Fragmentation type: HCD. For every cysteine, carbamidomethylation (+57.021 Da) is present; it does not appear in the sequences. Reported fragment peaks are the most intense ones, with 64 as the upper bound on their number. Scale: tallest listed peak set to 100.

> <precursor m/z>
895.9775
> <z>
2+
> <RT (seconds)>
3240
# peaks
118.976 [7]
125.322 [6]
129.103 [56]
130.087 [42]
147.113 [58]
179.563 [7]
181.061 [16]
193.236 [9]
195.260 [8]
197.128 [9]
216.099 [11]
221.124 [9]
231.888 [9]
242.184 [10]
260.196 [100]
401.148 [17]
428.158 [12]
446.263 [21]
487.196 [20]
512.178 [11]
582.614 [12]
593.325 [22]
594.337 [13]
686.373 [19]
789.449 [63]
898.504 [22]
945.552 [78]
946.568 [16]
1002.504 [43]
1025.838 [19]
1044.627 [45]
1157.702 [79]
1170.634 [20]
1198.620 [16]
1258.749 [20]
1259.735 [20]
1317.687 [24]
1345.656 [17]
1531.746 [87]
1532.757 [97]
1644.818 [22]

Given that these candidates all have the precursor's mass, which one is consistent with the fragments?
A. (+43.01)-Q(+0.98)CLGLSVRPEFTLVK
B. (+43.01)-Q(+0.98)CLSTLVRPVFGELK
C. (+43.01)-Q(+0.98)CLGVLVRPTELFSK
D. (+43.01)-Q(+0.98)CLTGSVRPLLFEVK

Option B.

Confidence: 99%
Labelled peaks:
| m/z | ion |
|---|---|
| 129.103 | y1-H2O |
| 130.087 | y1-NH3 |
| 147.113 | y1 |
| 197.128 | int(PV) |
| 242.184 | y2-H2O |
| 260.196 | y2 |
| 428.158 | b3-H2O |
| 446.263 | y4 |
| 593.325 | y5 |
| 789.449 | y7 |
| 945.552 | y8 |
| 1002.504 | b8 |
| 1044.627 | y9 |
| 1157.702 | y10 |
| 1170.634 | a10 |
| 1198.620 | b10 |
| 1258.749 | y11 |
| 1531.746 | b13 |
| 1532.757 | b13 isotope |
| 1644.818 | b14 |